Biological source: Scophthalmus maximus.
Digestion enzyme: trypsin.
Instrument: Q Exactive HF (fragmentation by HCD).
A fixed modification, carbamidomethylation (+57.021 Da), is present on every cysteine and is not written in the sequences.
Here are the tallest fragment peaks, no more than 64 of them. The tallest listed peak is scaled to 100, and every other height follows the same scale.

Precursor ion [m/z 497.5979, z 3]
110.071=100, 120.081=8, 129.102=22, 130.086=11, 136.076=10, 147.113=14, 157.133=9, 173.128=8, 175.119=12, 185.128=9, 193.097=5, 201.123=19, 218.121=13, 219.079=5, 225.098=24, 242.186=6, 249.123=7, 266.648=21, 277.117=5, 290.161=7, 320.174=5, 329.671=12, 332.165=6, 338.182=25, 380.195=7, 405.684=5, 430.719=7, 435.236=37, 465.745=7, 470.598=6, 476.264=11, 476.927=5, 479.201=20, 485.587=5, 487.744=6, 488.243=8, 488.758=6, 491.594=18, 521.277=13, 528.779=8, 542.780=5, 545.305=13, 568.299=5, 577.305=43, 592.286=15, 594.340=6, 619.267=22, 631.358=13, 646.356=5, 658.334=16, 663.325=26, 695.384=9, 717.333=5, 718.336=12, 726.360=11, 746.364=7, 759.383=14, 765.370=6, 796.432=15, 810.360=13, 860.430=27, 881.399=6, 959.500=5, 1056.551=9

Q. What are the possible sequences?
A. HSLPPVTTHNM[Oxidation]LK
How sure: 99%
Not ruled out: none

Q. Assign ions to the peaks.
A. H immonium = 110.071; y1-H2O = 129.102; y1-NH3 = 130.086; y1 = 147.113; internal SL-CO = 173.128; internal SL = 201.123; b4++ = 218.121; b2 = 225.098; y2-H2O = 242.186; b5++ = 266.648; b3-H2O = 320.174; y5++ = 329.671; b3 = 338.182; y6++ = 380.195; y7++ = 430.719; b4 = 435.236; precursor-CH4SO+++ = 476.264; precursor-H2O+++ = 491.594; y4 = 521.277; y9++ = 528.779; b10++ = 542.780; y10-CH4SO++ = 545.305; y10-H2O++ = 568.299; y10++ = 577.305; y5-CH4SO = 594.340; b6 = 631.358; y5 = 658.334; y6-CH4SO = 695.384; y6 = 759.383; y7-CH4SO = 796.432; y7 = 860.430; y8 = 959.500; y9 = 1056.551

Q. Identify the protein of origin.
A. Glycogen [starch] synthase (SMAX5B_007693, A0A2U9B260), residues 440 to 452; the same sequence is also encoded elsewhere (other genes: 2).